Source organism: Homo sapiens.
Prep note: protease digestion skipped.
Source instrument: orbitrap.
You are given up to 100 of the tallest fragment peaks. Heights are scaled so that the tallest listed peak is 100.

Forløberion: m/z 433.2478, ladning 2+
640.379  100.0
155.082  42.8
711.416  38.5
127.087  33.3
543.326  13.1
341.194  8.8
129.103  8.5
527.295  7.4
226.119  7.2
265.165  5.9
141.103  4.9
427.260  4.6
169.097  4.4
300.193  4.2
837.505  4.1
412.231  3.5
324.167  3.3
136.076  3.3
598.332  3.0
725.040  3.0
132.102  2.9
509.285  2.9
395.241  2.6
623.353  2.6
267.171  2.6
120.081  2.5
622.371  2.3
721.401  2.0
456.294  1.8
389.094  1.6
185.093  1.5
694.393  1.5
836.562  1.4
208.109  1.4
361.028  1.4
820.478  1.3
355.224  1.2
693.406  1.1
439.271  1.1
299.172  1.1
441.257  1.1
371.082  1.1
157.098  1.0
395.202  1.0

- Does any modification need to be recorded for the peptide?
  None to report.

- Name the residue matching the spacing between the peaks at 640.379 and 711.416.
  The step is 71.037; alanine (A) has residue mass 71.037 and matches it.

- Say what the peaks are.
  {"a2": 127.087, "y1": 132.102, "internal-PA-CO": 141.103, "b2": 155.082, "internal-PS-CO": 157.098, "internal-PA": 169.097, "internal-PS": 185.093, "b3-H2O": 208.109, "b3": 226.119, "y3": 300.193, "internal-PSR": 341.194, "internal-APSR": 412.231, "y4-NH3": 439.271, "y4": 456.294, "internal-PAPSR": 509.285, "y5": 543.326, "y6-H2O": 622.371, "y6-NH3": 623.353, "y6": 640.379, "y7-H2O": 693.406, "y7-NH3": 694.393, "y7": 711.416}

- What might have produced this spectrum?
  GPAPSRPAL (near certain, 99%)